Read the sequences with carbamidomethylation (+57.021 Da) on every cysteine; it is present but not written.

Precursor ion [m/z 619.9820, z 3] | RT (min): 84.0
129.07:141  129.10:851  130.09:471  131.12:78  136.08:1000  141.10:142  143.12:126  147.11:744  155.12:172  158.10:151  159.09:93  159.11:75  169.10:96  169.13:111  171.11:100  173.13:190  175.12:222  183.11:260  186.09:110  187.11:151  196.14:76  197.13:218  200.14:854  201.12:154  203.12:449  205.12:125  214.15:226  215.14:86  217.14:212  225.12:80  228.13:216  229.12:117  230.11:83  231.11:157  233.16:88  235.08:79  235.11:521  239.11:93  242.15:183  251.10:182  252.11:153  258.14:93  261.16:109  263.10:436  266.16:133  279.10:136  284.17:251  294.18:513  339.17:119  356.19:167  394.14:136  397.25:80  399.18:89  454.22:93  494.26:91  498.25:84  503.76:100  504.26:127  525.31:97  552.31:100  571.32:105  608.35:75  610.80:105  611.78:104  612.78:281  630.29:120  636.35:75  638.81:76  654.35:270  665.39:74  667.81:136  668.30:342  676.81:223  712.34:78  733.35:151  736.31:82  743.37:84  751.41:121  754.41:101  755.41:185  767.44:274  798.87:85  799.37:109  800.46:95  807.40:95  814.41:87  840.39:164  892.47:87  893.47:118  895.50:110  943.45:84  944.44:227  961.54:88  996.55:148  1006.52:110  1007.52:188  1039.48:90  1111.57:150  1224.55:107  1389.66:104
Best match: NLQIDYDTQIEQLHK
Match confidence: 99%
Other candidates: -
Modified residues: none
Mass error: -1.4 ppm
Share of listed intensity explained: 34%
Organism: Sparus aurata
Order not shown by the fragments: N1-L2, D5-Y6
Marked peaks:
  147.11 y1 +K
  284.17 y2 +H
  397.25 y3 +L
  525.31 y4 +Q
  654.35 y5 +E
  767.44 y6 +I
  895.50 y7 +Q
  996.55 y8 +T
  1111.57 y9 +D
  1389.66 y11 +DY
  228.13 b2 +NL
  356.19 b3 +Q
  129.10 y1-H2O
  130.09 y1-NH3
  266.16 y2-H2O
  636.35 y5-H2O
  339.17 b3-NH3
  200.14 a2
  136.08 immonium Y

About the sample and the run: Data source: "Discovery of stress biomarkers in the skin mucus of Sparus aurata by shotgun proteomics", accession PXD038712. Biological source: Sparus aurata. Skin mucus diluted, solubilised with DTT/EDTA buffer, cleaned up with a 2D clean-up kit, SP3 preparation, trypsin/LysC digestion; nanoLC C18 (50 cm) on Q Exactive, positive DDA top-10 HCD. Experimental condition: material: skin mucus; treatment: hypoxia. For digestion, trypsin was used. Acquisition was done on Q Exactive.